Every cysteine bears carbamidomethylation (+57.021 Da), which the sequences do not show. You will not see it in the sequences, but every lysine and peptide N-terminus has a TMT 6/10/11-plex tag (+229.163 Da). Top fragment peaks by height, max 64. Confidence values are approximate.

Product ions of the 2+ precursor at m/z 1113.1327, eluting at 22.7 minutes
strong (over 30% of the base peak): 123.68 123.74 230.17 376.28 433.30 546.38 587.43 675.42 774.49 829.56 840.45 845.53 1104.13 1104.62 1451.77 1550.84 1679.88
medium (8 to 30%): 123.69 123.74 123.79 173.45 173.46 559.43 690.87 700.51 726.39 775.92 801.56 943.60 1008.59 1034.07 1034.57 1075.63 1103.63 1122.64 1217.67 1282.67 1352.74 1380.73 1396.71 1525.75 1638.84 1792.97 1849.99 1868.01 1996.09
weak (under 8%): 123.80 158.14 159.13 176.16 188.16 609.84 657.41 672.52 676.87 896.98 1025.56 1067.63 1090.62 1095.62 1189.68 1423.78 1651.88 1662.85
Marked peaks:
376.28	y1
433.30	y2
546.38	y3
675.42	y4
774.49	y5
845.53	y6
1008.59	y7
1122.64	y8
1282.67	y9
1396.71	y10
1525.75	y11
1638.84	y12
587.43	b1
700.51	b2
829.56	b3
943.60	b4
1103.63	b5
1217.67	b6
1380.73	b7
690.87	b7 2+
1451.77	b8
726.39	b8 2+
1550.84	b9
775.92	b9 2+
1679.88	b10
840.45	b10 2+
1792.97	b11
896.98	b11 2+
1849.99	b12
657.41	y4-H2O
1662.85	b10-NH3
559.43	a1
672.52	a2
801.56	a3
1075.63	a5
1189.68	a6
1352.74	a7
1423.78	a8
1651.88	a10
1104.13	prec-H2O 2+
1104.62	prec-NH3 2+
230.17	tag ion
Assignment: KLENCNYAVELGK
ID confidence: 60%
Alternative assignments: KIENCNYAVELGK - 35%
Mass alone cannot separate the I and L versions.

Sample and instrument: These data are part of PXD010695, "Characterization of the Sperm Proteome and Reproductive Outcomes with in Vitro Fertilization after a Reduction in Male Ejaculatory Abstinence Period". The sample was taken from Homo sapiens. Experimental condition: material: sperm from semen; clinical group: normal. Proteins were proteolysed with trypsin. Precursors were fragmented using HCD; instrument: Orbitrap Fusion.